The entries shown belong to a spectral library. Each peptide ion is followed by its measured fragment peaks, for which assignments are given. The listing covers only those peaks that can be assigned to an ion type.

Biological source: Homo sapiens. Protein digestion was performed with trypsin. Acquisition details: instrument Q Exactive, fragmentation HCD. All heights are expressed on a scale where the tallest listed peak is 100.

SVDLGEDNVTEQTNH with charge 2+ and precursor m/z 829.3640
110.071/24 = immonium H
156.076/32 = y1
159.075/3 = internal GE-28
159.112/100 = a2
171.111/3 = internal LG
187.071/8 = internal GE
187.107/41 = b2
201.123/28 = internal VT
215.102/4 = internal VD
229.118/11 = internal DL
230.077/5 = internal DN
253.091/7 = y2-17
270.120/13 = y2
284.122/4 = b3-18
286.138/7 = internal DLG
302.134/77 = b3
354.138/5 = y3-17
359.156/4 = internal TEQ
371.166/21 = y3
387.220/8 = a4
415.212/9 = b4
454.224/5 = b5-18
472.235/7 = b5
481.216/4 = y4-18
482.193/9 = y4-17
499.224/14 = y4
583.265/8 = b6-18
601.281/6 = b6
610.255/4 = y5-18
628.266/14 = y5
678.800/12 = y12^2+
711.309/5 = y6-18
712.289/3 = y6-17
716.303/4 = b7
727.808/3 = y13-17^2+
729.315/48 = y6
736.318/23 = y13^2+
812.343/4 = b8-18
820.368/12 = prec-18^2+
820.858/20 = prec-17^2+
911.406/5 = b9-18
929.417/11 = b9
942.423/14 = y8
1012.454/3 = b10-18
1040.413/3 = y9-17
1057.449/24 = y9
1159.517/4 = b11
1169.458/3 = y10-17
1186.490/10 = y10
1225.505/3 = y11-18
1226.488/7 = y11-17
1243.518/45 = y11
1287.566/3 = b12
1356.595/5 = y12
Posterior probability: 99%